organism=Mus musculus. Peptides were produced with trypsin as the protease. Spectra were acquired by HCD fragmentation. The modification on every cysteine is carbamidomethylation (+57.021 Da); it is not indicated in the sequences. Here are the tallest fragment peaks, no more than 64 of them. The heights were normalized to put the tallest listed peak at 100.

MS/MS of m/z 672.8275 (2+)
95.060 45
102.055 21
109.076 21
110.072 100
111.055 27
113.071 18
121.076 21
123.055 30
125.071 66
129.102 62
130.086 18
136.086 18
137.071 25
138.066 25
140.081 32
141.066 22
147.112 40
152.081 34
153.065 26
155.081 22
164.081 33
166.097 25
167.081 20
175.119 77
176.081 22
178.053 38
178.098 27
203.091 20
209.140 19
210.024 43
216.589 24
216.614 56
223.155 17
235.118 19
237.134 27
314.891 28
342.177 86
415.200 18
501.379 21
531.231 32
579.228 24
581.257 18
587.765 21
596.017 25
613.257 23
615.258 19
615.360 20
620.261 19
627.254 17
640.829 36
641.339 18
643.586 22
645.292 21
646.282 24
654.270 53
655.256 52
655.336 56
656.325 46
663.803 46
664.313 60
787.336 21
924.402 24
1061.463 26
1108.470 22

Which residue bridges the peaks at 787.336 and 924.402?
The spacing of 137.066 matches histidine (H), whose residue mass is 137.059.

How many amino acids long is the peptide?
A total of 11 residues.

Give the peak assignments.
ion	m/z
y1	147.112
y6	787.336
y7	924.402
y8 2+	531.231
y9 2+	587.765
b9	1061.463
y1-H2O	129.102
y1-NH3	130.086
precursor-NH3 2+	664.313
imm E	102.055
imm H	110.072

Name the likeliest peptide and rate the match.
GIIHHVCDEHK
Confidence: 99%

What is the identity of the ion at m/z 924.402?
Assignment for m/z 924.402: y7, i.e. the last 7 residues (HVCDEHK), charge 1+.

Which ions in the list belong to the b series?
b9.

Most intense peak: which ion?
Peak m/z 110.072 -> imm H: the immonium ion of histidine.